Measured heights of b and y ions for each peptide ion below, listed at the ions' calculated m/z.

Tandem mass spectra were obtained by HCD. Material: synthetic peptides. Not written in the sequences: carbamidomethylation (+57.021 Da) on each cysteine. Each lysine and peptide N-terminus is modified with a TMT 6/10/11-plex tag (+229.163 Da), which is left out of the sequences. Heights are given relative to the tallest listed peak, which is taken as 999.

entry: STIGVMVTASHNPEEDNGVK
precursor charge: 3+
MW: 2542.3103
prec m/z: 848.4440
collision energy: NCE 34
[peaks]
317.20(136) <b1>; 376.28(409) <y1>;
418.25(91) <b2>; 475.34(45) <y2>;
531.33(136) <b3>; 532.37(182) <y3>;
558.79(91) <y8^2>; 588.36(136) <b4>;
646.41(454) <y4>; 657.36(136) <b11^2>;
684.34(91) <y10^2>; 687.42(500) <b5>;
714.38(681) <b12^2>; 761.44(227) <y5>;
762.91(45) <b13^2>; 818.46(454) <b6>;
827.43(45) <b14^2>; 890.48(182) <y6>;
917.53(318) <b7>; 1018.58(227) <b8>;
1089.62(136) <b9>; 1116.57(999) <y8>;
1176.65(318) <b10>; 1230.62(182) <y9>

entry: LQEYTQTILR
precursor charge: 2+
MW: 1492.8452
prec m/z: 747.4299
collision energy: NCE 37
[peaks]
175.12(999) <y1>; 288.20(120) <y2>;
343.25(629) <b1>; 401.29(80) <y3>;
471.31(410) <b2>; 502.33(100) <y4>;
600.36(679) <b3>; 630.39(80) <y5>;
731.44(160) <y6>; 763.42(529) <b4>;
864.47(410) <b5>; 894.50(360) <y7>;
992.53(340) <b6>; 1023.55(230) <y8>;
1093.57(360) <b7>; 1151.61(490) <y9>;
1206.66(80) <b8>

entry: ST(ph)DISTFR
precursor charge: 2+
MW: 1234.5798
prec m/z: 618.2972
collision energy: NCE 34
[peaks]
175.12(509) <y1>; 317.20(140) <b1>;
322.19(100) <y2>; 423.24(90) <y3>;
498.22(150) <b2>; 510.27(260) <y4>;
613.24(370) <b3>; 623.35(999) <y5>;
726.33(130) <b4>; 738.38(450) <y6>;
813.36(20) <b5>; 914.41(20) <b6>;
1061.48(20) <b7>

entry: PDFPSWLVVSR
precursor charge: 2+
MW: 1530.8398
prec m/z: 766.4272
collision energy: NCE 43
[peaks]
175.12(430) <y1>; 262.15(120) <y2>;
327.22(10) <b1>; 361.22(90) <y3>;
442.25(999) <b2>; 460.29(70) <y4>;
573.37(40) <y5>; 589.32(230) <b3>;
686.37(20) <b4>; 759.45(40) <y6>;
773.40(210) <b5>; 846.48(30) <y7>;
943.54(160) <y8>; 959.48(160) <b6>;
1072.57(120) <b7>; 1090.60(340) <y9>;
1171.63(30) <b8>; 1205.63(20) <y10>;
1357.74(30) <b10>

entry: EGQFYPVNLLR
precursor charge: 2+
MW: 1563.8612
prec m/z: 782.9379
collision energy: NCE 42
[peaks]
175.12(999) <y1>; 288.20(140) <y2>;
359.21(410) <b1>; 401.29(100) <y3>;
416.23(250) <b2>; 515.33(90) <y4>;
544.29(859) <b3>; 614.40(20) <y5>;
691.36(879) <b4>; 711.45(270) <y6>;
854.42(549) <b5>; 874.51(100) <y7>;
951.48(30) <b6>; 1021.58(70) <y8>;
1050.55(50) <b7>; 1149.64(30) <y9>;
1164.59(70) <b8>; 1206.66(150) <y10>;
1277.67(10) <b9>

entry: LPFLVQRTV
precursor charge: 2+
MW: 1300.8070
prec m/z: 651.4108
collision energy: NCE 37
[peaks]
219.13(60) <y2>; 343.25(999) <b1>;
375.24(40) <y3>; 440.31(20) <b2>;
480.29(40) <y8^2>; 503.29(50) <y4>;
542.35(140) <b7^2>; 587.38(130) <b3>;
592.87(30) <b8^2>; 700.46(200) <b4>;
715.45(60) <y6>; 799.53(110) <b5>;
862.51(50) <y7>; 927.59(30) <b6>;
959.57(749) <y8>

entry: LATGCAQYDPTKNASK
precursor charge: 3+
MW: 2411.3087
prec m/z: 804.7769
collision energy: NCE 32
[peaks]
343.25(70) <b1>; 376.28(30) <y1>;
414.29(60) <b2>; 463.31(30) <y2>;
503.33(20) <y5^2>; 515.34(40) <b3>;
534.34(30) <y3>; 553.85(10) <y6^2>;
572.36(20) <b4>; 602.38(999) <y7^2>;
648.39(40) <y4>; 659.89(30) <y8^2>;
732.39(40) <b5>; 741.42(20) <y9^2>;
803.43(30) <b6>; 805.45(619) <y10^2>;
840.97(20) <y11^2>; 882.97(20) <b12^2>;
920.98(10) <y12^2>; 931.49(40) <b7>;
939.99(20) <b13^2>; 949.50(30) <y13^2>;
975.51(10) <b14^2>; 1000.02(40) <y14^2>;
1019.03(10) <b15^2>; 1035.54(60) <y15^2>;
1094.55(20) <b8>; 1203.75(40) <y7>;
1209.58(270) <b9>; 1318.77(10) <y8>

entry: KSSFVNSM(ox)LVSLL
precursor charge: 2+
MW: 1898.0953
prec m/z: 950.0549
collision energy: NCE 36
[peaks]
245.19(40) <y2>; 561.34(300) <b6^2>;
587.43(60) <b1>; 604.86(769) <b7^2>;
674.46(20) <b2>; 678.37(999) <b8^2>;
734.92(440) <b9^2>; 761.49(30) <b3>;
778.44(30) <y7>; 784.45(130) <b10^2>;
827.97(80) <b11^2>; 908.56(80) <b4>;
1007.63(80) <b5>; 1121.67(70) <b6>;
1208.70(50) <b7>; 1355.74(20) <b8>

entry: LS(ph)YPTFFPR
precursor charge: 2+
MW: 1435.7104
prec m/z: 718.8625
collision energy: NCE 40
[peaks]
175.12(500) <y1>; 272.17(819) <y2>;
343.25(999) <b1>; 382.71(20) <y6^2>;
419.24(260) <y3>; 510.25(80) <b2>;
566.31(160) <y4>; 667.36(80) <y5>;
673.32(60) <b3>; 764.41(819) <y6>;
871.42(30) <b5>; 927.47(470) <y7>

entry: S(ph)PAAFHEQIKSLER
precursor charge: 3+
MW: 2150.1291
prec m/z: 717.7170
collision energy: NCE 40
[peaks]
175.12(999) <y1>; 304.16(90) <y2>;
397.17(559) <b1>; 417.25(60) <y3>;
460.72(60) <b6^2>; 504.28(180) <y4>;
551.84(120) <y7^2>; 565.26(110) <b3>;
616.36(130) <y8^2>; 636.30(110) <b4>;
684.89(260) <y9^2>; 783.36(110) <b5>;
793.95(100) <y11^2>; 829.46(90) <y12^2>;
861.54(130) <y5>; 877.99(310) <y13^2>;
974.62(70) <y6>; 1102.68(140) <y7>;
1231.72(160) <y8>; 1368.78(100) <y9>;
1515.85(60) <y10>

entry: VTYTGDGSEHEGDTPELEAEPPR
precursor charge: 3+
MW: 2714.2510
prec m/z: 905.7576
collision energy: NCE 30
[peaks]
175.12(333) <y1>; 272.17(74) <y2>;
329.24(296) <b1>; 369.22(888) <y3>;
430.29(148) <b2>; 569.30(185) <y5>;
593.35(74) <b3>; 638.80(481) <b10^2>;
694.40(111) <b4>; 698.35(148) <y6>;
703.33(518) <b11^2>; 731.84(148) <b12^2>;
751.42(74) <b5>; 788.87(222) <y14^2>;
789.35(962) <b13^2>; 811.43(259) <y7>;
839.87(185) <b14^2>; 866.45(592) <b6>;
923.47(148) <b7>; 925.41(148) <y17^2>;
940.47(111) <y8>; 952.92(111) <b16^2>;
1009.46(148) <b17^2>; 1010.50(259) <b8>;
1037.53(925) <y9>; 1073.98(111) <b18^2>;
1138.57(666) <y10>; 1139.54(999) <b9>;
1174.02(148) <b20^2>; 1253.60(185) <y11>;
1310.62(814) <y12>; 1439.66(444) <y13>

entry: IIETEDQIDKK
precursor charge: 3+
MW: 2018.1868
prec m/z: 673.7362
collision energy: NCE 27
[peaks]
343.25(235) <b1>; 367.27(999) <y2^2>;
376.28(59) <y1>; 424.78(59) <y3^2>;
456.34(118) <b2>; 545.36(940) <y5^2>;
585.38(118) <b3>; 602.87(118) <y6^2>;
717.91(118) <y8^2>; 782.44(59) <y9^2>;
838.98(235) <y10^2>; 930.50(294) <b6>;
1286.67(118) <b9>

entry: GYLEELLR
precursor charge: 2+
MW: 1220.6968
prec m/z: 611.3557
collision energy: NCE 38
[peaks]
175.12(989) <y1>; 287.19(110) <b1>;
288.20(90) <y2>; 401.29(280) <y3>;
450.26(220) <b2>; 530.33(260) <y4>;
563.34(280) <b3>; 659.37(70) <y5>;
692.38(460) <b4>; 772.46(100) <y6>;
821.42(999) <b5>; 934.51(470) <b6>;
935.52(250) <y7>; 1047.59(160) <b7>